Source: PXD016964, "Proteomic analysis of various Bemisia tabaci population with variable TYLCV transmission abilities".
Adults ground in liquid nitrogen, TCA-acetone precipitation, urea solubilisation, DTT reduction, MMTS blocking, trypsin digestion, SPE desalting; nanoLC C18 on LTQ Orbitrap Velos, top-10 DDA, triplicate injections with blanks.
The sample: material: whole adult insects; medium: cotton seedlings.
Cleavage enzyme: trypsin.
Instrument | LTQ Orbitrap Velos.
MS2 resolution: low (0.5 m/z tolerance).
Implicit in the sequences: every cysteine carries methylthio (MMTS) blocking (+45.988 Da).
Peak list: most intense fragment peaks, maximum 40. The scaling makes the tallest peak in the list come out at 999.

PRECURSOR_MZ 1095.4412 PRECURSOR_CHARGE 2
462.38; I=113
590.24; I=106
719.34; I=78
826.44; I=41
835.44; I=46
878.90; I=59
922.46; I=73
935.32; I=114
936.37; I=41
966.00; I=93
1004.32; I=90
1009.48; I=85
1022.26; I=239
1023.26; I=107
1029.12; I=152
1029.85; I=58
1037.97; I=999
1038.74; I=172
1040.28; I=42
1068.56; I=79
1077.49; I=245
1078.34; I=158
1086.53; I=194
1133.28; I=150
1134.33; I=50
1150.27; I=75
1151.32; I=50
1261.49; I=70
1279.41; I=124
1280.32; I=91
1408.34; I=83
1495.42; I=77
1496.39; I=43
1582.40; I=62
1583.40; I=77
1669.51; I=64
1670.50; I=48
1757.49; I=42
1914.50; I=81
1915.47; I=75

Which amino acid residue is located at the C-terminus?
Lysine, i.e. K.

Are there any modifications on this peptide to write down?
No, there is none to report.

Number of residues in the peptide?
Number of residues: 21.

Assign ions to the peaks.
y5+ 590.24; y6+ 719.34; y8+ 935.32; y9+ 1022.26; y11+ 1279.41; y12+ 1408.34; y13+ 1495.42; y15+ 1669.51; y15++ 835.44; y16++ 878.90; y17++ 922.46; y18++ 966.00; y19++ 1009.48; y20++ 1037.97; b11+ 1040.28; b19+ 1914.50; y9-H2O+ 1004.32; y10-NH3+ 1133.28; y11-H2O+ 1261.49; b16-NH3+ 1583.40; a18+ 1757.49; precursor-H2O++ 1086.53; y8+ M+1 936.37; y9+ M+1 1023.26; y10-NH3+ M+1 1134.33; y11+ M+1 1280.32; y13+ M+1 1496.39; y15+ M+1 1670.50; b19+ M+1 1915.47

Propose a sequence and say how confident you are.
{"DGSSSSSSSEEQSSEEKGEEK": "high"}

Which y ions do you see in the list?
y5, y6, y8, y9, y11, y12, y13, y15, y16, y17, y18, y19 and y20.

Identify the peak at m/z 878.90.
Peak m/z 878.90 -> y16++: the last 16 residues (SSSSEEQSSEEKGEEK), charge 2+.

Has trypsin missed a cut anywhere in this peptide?
It contains 1, located after K17.

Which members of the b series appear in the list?
b11 and b19.